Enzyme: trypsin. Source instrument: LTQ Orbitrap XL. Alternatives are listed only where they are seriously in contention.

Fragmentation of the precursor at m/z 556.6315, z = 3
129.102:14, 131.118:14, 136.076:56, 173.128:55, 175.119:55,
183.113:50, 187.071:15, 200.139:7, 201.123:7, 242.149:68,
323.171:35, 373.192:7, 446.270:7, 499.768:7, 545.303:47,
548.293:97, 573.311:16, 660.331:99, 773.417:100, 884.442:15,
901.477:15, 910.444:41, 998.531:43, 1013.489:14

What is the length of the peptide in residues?
It contains 14 residues.

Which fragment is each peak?
  175.119 y1
  545.303 y4
  660.331 y5
  773.417 y6
  901.477 y7
  998.531 y8
  499.768 y8++
  548.293 y9++
  242.149 b2
  373.192 b3
  573.311 b5
  884.442 y7-NH3
  173.128 internal LS-CO
  183.113 internal LS-H2O
  201.123 internal LS
  323.171 internal PPQ

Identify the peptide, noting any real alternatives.
LQMLSPPQLDELQR (0.99)

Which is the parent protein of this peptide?
LPS-assembly lipoprotein LptE (lptE, Q88DN0), residues 154 to 167.

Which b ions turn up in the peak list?
b2, b3 and b5.

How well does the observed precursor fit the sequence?
Calculated m/z 556.6310 implies an error of +0.9 ppm.

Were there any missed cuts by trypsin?
Count: 0.